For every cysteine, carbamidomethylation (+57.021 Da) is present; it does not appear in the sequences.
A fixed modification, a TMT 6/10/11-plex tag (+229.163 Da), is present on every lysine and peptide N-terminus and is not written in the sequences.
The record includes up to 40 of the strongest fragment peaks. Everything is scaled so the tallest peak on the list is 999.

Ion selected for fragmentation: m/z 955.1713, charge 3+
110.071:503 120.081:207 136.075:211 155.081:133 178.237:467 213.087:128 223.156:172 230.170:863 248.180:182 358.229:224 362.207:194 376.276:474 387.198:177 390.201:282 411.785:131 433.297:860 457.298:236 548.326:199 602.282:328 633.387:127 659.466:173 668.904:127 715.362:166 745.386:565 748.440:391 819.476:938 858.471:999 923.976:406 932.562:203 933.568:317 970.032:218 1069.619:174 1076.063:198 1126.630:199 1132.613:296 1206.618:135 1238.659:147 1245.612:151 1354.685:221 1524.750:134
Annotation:
mz,ion
376.276,y1
433.297,y2
548.326,y3
748.440,y5
819.476,y6
932.562,y7
1069.619,y8
358.229,b1
457.298,b2
745.386,b4
858.471,b5
155.081,internal PG
110.071,imm H
120.081,imm F
136.075,imm Y
230.170,intact tag
Interpretation: QVCQLPGLFCYAQHIASIDGK
Confidence: 99%
Alternative assignments: none found
Modified residues: only the fixed ones; Formula: C122[13C]8H205N31[15N]2O35S2; Theoretical neutral mass: 2862.4926 Da; Error: -0.2 ppm; Explained intensity: 59%; Bond coverage: 11 of 20; Protein: Mitochondrial carrier 2 (MTCH2, A0ABI7YAP6); Position in protein: 47-67; Observed mass: 2862.492 Da

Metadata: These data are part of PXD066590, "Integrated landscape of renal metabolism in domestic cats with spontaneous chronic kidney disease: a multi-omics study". Sample organism: Felis catus. The sample: material: kidney medulla. Peptides were produced with trypsin as the protease. MS/MS acquired on Orbitrap Fusion Lumos.